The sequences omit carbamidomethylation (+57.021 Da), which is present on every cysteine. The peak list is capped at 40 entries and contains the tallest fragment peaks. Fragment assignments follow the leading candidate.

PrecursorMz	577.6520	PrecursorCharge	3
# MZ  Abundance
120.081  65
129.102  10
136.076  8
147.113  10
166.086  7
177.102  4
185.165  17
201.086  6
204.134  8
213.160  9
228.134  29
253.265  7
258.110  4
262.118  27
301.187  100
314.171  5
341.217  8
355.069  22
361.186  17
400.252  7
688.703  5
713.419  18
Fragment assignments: {"y1": 147.113, "y2": 204.134, "y3": 301.187, "y4": 400.252, "y7": 713.419, "b2": 213.160, "y1-H2O": 129.102, "a2": 185.165, "internal-AE": 201.086, "internal-AEL": 314.171, "imm(F)": 120.081}
Candidate: VLLGMEEFVAELVPGK (high)
Molecular formula: C80H131N17O23S | Monoisotopic mass: 1729.9324 Da | Mass error: +1.0 ppm | Share of listed intensity explained: 65% | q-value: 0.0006 | From protein: Non-canonical purine NTP phosphatase/PRRC1 domain-containing protein (NEMVEDRAFT_v1g112761, A7SBY1) | Protein's organism: Nematostella vectensis | Observed mass: 1729.934 Da | Order taken from the database: V1-L2, L3-V9, A10-L12

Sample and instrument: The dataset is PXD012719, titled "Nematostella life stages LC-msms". Sample from Nematostella vectensis. Cleavage enzyme: trypsin. Source instrument: Q Exactive. These are deconvoluted peaks, so an ion of higher charge, the precursor included, can appear at its 1+ m/z.